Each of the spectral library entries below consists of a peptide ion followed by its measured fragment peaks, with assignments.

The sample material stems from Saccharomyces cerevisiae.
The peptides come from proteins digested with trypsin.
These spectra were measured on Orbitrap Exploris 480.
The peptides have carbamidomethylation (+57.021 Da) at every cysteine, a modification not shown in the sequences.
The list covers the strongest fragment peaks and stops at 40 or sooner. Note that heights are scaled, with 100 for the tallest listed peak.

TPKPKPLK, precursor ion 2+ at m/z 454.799
{127.086, 9}
{129.102, 87} (y1-H2O+)
{130.086, 27} (y1-NH3+)
{141.066, 11}
{147.112, 46} (y1+)
{155.083, 8}
{158.092, 44}
{171.113, 28} (a2+)
{175.118, 8}
{186.088, 13}
{199.107, 16} (b2+)
{226.155, 61} (int(PK))
{289.163, 11}
{327.203, 10} (b3+)
{331.222, 12}
{339.239, 9} (y3-H2O+)
{347.233, 8} (y6-NH3++)
{355.751, 23} (y6++)
{357.250, 46} (y3+)
{404.278, 41} (y7++)
{423.781, 10}
{426.320, 12}
{432.785, 44}
{436.289, 10} (int(PKPL))
{445.795, 13} (p-H2O++)
{486.283, 10}
{564.388, 27}
{582.398, 100} (y5+)
{657.333, 25}
{659.339, 32}
{661.439, 9} (int(PKPKPL))
{710.491, 29} (y6+)
{722.339, 9}
{723.335, 35}
{730.372, 8}
{740.362, 19}
{762.493, 14} (b7+)
{780.509, 8}
{804.351, 27}
{807.538, 14} (y7+)
Confidence in the match: 0.99

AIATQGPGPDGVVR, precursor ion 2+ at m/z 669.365
{137.302, 6}
{157.134, 22} (a2+)
{175.120, 11} (y1+)
{185.129, 33} (b2+)
{218.504, 7}
{256.167, 16} (b3+)
{341.220, 14}
{355.068, 9}
{360.030, 10}
{361.025, 11}
{398.720, 13} (y8++)
{430.280, 19} (y4+)
{472.647, 8}
{482.247, 8} (y10-H2O++)
{559.233, 9}
{642.359, 12} (y6+)
{651.323, 11}
{796.428, 74} (y8+)
{853.449, 100} (y9+)
{964.486, 13} (y10-NH3+)
{981.510, 24} (y10+)
{1082.574, 14} (y11+)
{1153.584, 17} (y12+)
Confidence in the match: 0.99